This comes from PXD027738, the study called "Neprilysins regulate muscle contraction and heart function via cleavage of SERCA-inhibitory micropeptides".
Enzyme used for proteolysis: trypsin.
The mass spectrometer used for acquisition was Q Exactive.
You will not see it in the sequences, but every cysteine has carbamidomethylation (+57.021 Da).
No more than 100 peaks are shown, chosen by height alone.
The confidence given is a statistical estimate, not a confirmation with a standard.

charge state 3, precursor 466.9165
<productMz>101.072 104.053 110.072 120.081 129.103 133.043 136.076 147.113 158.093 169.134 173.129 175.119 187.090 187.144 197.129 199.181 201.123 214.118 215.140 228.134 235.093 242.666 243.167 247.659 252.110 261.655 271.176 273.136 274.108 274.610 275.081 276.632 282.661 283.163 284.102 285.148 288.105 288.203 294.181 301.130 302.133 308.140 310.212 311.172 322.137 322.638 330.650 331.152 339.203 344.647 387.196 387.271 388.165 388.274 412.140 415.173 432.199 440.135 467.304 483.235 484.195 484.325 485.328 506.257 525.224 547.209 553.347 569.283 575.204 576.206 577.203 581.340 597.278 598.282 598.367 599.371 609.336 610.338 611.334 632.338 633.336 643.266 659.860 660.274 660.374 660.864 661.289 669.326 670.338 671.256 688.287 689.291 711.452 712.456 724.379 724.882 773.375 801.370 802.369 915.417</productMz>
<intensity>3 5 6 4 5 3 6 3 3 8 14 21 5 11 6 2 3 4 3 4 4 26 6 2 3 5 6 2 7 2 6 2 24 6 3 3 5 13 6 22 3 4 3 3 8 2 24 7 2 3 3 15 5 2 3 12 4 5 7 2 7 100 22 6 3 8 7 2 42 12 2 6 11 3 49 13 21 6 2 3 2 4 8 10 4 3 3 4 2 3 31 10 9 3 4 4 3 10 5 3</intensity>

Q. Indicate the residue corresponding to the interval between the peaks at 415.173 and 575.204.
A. Difference 160.031, in line with cysteine (C) with carbamidomethylation (residue mass 160.031).

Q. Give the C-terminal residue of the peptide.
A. Arginine (R).

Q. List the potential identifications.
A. YHNCLLNPVLR
Assignment confidence: 99%
Competing matches: nothing close

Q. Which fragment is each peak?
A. 175.12 (y1), 288.20 (y2), 387.27 (y3), 484.33 (y4), 242.67 (y4^2), 598.37 (y5), 711.45 (y6), 301.13 (b2), 415.17 (b3), 575.20 (b4), 288.11 (b4^2), 688.29 (b5), 344.65 (b5^2), 801.37 (b6), 915.42 (b7), 158.09 (y1-17), 271.18 (y2-17), 581.34 (y5-17), 671.26 (b5-17), 273.14 (a2), 547.21 (a4), 773.38 (a6), 169.13 (int(PV-28)), 197.13 (int(PV)), 228.13 (int(LN)), 252.11 (int(HN)), 275.08 (int(NC)), 310.21 (int(PVL)), 311.17 (int(NPV)), 388.17 (int(NCL)), 412.14 (int(HNC)), 525.22 (int(HNCL)), 110.07 (Imm-H), 133.04 (Imm-C(cam)), 136.08 (Imm-Y), 243.17 (y4^2 isotope), 302.13 (b2 isotope), 388.27 (y3 isotope), 485.33 (y4 isotope), 576.21 (b4 isotope), 599.37 (y5 isotope), 689.29 (b5 isotope), 712.46 (y6 isotope), 802.37 (b6 isotope)